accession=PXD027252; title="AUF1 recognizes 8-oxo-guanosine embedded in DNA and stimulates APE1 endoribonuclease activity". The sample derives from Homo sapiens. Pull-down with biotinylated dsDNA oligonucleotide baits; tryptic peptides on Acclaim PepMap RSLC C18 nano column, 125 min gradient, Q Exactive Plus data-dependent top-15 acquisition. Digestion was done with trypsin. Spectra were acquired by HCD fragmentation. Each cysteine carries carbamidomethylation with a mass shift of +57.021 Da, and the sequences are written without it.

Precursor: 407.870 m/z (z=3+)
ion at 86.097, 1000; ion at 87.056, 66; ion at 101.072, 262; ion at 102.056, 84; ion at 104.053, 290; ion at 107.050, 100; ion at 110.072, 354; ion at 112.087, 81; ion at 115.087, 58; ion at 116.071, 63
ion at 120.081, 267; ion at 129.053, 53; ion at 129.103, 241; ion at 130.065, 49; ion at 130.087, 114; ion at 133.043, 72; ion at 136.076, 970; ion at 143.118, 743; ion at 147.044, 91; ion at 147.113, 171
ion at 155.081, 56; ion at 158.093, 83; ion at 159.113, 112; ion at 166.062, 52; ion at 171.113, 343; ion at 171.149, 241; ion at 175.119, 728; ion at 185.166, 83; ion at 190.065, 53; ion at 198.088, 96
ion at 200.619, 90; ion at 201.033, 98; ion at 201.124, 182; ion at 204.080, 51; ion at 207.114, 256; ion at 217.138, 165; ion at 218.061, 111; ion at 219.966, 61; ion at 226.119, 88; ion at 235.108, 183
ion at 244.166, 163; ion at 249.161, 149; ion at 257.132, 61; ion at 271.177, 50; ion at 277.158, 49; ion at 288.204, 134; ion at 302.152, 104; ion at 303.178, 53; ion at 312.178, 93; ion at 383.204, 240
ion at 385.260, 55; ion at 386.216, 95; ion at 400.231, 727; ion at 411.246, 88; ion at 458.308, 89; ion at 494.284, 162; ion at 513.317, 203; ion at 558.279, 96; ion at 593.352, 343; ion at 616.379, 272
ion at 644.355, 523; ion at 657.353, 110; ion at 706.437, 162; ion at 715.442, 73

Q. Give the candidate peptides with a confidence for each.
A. GCAYIVM[Oxidation]VHR - confident

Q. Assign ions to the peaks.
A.
175.119 y1+
312.178 y2+
411.246 y3+
558.279 y4+
657.353 y5+
218.061 b2+
158.093 y1-NH3+
494.284 y4-CH4SO+
593.352 y5-CH4SO+
706.437 y6-CH4SO+
190.065 a2+
86.097 imm. L/I
104.053 imm. M
110.072 imm. H
112.087 imm. R-NH3
133.043 imm. C(cam)
136.076 imm. Y

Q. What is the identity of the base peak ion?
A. m/z 86.097 is imm. L/I: the immonium ion of leucine or isoleucine.

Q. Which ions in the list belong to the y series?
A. y1, y2, y3, y4 and y5.

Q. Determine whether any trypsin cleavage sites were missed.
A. Missed sites: 0.

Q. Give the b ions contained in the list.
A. b2.